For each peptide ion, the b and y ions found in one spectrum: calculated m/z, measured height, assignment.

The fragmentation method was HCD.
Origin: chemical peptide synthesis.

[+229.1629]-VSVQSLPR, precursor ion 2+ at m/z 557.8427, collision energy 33
'940.567': 8 b7+
'843.514': 93 b6+
'786.447': 100 y7+
'730.430': 88 b5+
'699.415': 12 y6+
'643.398': 35 b4+
'600.346': 14 y5+
'515.339': 31 b3+
'472.288': 11 y4+
'416.271': 19 b2+
'385.256': 10 y3+
'329.239': 65 b1+
'272.172': 35 y2+
'175.119': 31 y1+

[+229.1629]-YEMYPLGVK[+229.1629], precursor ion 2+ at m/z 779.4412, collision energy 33
'1182.607': 12 b8+
'1165.649': 15 y8+
'1083.538': 16 b7+
'1036.606': 19 y7+
'1026.517': 11 b6+
'913.433': 2 b5+
'905.566': 23 y6+
'816.380': 62 b4+
'742.502': 100 y5+
'653.317': 52 b3+
'645.450': 2 y4+
'532.366': 31 y3+
'522.276': 40 b2+
'475.344': 9 y2+
'393.234': 22 b1+
'376.276': 40 y1+

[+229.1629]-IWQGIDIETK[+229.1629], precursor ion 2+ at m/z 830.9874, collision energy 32
'1318.720': 58 y9+
'1285.699': 7 b9+
'1184.651': 20 b8+
'1132.641': 19 y8+
'1055.609': 14 b7+
'1004.583': 53 y7+
'947.561': 10 y6+
'942.525': 59 b6+
'834.477': 34 y5+
'827.498': 19 b5+
'719.450': 65 y4+
'714.414': 20 b4+
'659.864': 2 y9++
'657.392': 44 b3+
'606.366': 27 y3+
'529.334': 39 b2+
'477.323': 46 y2+
'376.276': 31 y1+
'343.254': 100 b1+

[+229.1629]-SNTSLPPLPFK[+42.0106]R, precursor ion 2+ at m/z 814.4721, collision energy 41
'1453.825': 3 b11+
'1311.742': 3 y11+
'1197.699': 4 y10+
'1096.651': 8 y9+
'1039.599': 4 b8+
'1009.619': 7 y8+
'896.535': 59 y7+
'829.462': 5 b6+
'799.482': 17 y6+
'732.409': 65 b5+
'702.430': 5 y5+
'619.325': 100 b4+
'589.346': 37 y4+
'532.293': 37 b3+
'492.293': 3 y3+
'431.245': 25 b2+
'345.224': 9 y2+
'317.202': 26 b1+
'175.119': 52 y1+

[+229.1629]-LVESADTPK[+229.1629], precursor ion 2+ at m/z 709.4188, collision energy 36
'1075.583': 28 y8+
'1042.562': 2 b8+
'976.515': 26 y7+
'945.509': 35 b7+
'847.472': 27 y6+
'844.461': 97 b6+
'760.440': 12 y5+
'729.434': 13 b5+
'689.403': 15 y4+
'658.397': 20 b4+
'574.376': 85 y3+
'571.365': 40 b3+
'473.328': 100 y2+
'442.323': 43 b2+
'376.276': 37 y1+
'343.254': 77 b1+

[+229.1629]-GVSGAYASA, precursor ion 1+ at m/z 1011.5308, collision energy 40
'835.451': 4 b7+
'764.414': 20 b6+
'601.351': 69 b5+
'530.314': 86 b4+
'473.292': 45 b3+
'386.260': 48 b2+
'287.192': 100 b1+
'177.087': 3 y2+

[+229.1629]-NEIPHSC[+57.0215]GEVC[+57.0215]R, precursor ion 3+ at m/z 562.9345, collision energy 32
'563.261': 14 y4+
'562.771': 4 b8++
'551.232': 4 y9++
'534.261': 1 b7++
'502.705': 7 y8++
'473.256': 100 b2+
'454.245': 6 b6++
'434.218': 7 y3+
'410.729': 9 b5++
'344.213': 11 b1+
'335.150': 3 y2+
'175.119': 13 y1+

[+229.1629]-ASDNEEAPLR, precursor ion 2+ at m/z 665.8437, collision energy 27
'1156.568': 12 b9+
'1030.480': 13 y9+
'946.432': 38 b7+
'875.394': 59 b6+
'828.421': 51 y7+
'746.352': 31 b5+
'617.309': 8 b4+
'585.336': 29 y5+
'503.266': 90 b3+
'456.293': 100 y4+
'388.239': 5 b2+
'385.256': 16 y3+
'301.207': 26 b1+
'175.119': 48 y1+

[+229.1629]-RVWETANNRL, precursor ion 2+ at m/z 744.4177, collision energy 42
'1200.632': 12 b8+
'1102.564': 11 y9+
'1086.589': 8 b7+
'1003.496': 10 y8+
'972.546': 3 b6+
'817.416': 6 y7+
'800.462': 6 b4+
'688.374': 100 y6+
'678.870': 4 b9++
'587.326': 3 y5+
'543.798': 14 b7++
'451.258': 4 b5++
'402.246': 4 y3+
'386.271': 30 b1+
'288.203': 6 y2+